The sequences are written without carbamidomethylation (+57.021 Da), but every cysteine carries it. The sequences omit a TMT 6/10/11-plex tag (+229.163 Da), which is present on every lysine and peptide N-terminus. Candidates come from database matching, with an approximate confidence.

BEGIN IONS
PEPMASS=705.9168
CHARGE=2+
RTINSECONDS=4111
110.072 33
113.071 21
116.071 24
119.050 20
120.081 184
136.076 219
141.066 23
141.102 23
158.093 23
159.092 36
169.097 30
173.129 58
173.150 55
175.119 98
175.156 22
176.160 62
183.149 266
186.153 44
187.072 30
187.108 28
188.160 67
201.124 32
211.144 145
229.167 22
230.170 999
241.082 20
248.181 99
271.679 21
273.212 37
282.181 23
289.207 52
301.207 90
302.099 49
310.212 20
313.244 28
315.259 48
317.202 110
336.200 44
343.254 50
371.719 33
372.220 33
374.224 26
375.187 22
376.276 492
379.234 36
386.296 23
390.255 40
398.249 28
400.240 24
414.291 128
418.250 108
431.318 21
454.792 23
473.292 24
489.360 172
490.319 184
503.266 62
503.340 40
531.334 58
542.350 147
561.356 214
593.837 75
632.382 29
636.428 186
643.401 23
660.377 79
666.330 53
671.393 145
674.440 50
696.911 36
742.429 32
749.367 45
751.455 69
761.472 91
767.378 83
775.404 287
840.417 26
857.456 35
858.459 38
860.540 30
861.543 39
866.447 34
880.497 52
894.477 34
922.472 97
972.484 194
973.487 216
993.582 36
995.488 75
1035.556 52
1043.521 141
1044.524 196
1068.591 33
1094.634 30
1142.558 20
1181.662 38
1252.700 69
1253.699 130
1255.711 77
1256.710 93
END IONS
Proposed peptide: STLEDFLK, probability 0.99
Modifications: only the fixed ones | Monoisotopic mass: 1409.8172 Da | Cleavages seen: 7 of 7 | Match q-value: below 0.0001 | Precursor neutral mass: 1409.819 Da | Order not shown by the fragments: none
Identified fragments: 120.081 is F immonium, 230.170 is cleaved tag, 289.207 is a1, 317.202 is b1, 376.276 is y1, 390.255 is a2, 400.240 is b2-18, 418.250 is b2, 489.360 is y2, 503.340 is a3, 531.334 is b3, 632.382 is a4, 636.428 is y3, 660.377 is b4, 696.911 is p-18^2, 751.455 is y4, 775.404 is b5, 880.497 is y5, 894.477 is a6, 922.472 is b6, 993.582 is y6, 1035.556 is b7, 1094.634 is y7
Likely also present: ALQEADDAPIVSLANK, charge 3, m/z 705.07; its peaks: 414.291 is b2, 490.319 is y2, 542.350 is b3, 561.356 is y3, 671.393 is b4, 674.440 is y4, 742.429 is b5, 761.472 is y5, 857.456 is b6, 860.540 is y6, 972.484 is b7, 1043.521 is b8

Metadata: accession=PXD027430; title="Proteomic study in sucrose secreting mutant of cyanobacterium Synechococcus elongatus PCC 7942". The analysed material came from Synechococcus elongatus PCC 7942 = FACHB-805. Conditions of this sample: strain: PCC 7942. Proteolysis was carried out with trypsin. Measurements were performed with Q Exactive HF as the instrument.